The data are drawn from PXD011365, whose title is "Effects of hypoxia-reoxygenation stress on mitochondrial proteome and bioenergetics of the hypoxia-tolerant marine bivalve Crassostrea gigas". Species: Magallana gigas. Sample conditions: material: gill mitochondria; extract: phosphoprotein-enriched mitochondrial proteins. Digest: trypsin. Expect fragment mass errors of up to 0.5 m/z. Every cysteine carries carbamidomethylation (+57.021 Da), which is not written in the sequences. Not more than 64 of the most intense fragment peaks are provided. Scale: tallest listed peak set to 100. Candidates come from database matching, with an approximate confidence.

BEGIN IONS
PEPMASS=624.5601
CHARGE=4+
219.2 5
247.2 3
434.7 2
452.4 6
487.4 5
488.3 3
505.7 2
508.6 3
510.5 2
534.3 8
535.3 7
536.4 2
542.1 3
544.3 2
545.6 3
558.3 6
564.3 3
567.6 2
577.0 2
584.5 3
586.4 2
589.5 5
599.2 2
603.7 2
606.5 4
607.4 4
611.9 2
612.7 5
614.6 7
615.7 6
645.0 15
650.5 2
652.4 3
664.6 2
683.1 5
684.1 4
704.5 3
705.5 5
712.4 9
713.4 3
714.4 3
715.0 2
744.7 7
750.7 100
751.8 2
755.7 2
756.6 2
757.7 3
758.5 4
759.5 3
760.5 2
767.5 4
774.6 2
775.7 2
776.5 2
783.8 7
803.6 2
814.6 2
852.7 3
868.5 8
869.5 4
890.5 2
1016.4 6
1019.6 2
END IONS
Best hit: FVDSDVKFENFWITDSLPHAK
Conf.: very strong
Other possibilities: none
Modifications: none
Molecular formula: C117H167N27O34
Intensity explained: 47%
Bond coverage: 9 of 20
Neutral mass: 2494.211 Da
Order not fixed by the main ion series: F1-V2, S4-D5, V6-E9, N10-F11, W12-I13, S16-L17, P18-K21
Interpreted peaks:
750.7	y19^3+
645.0	y16^3+
712.4	y18^3+
868.5	y8
452.4	y4
869.5	y8 M+1
767.5	y7
247.2	b2
564.3	b5
652.4	y6
584.5	y10^2+
715.0	y12^2+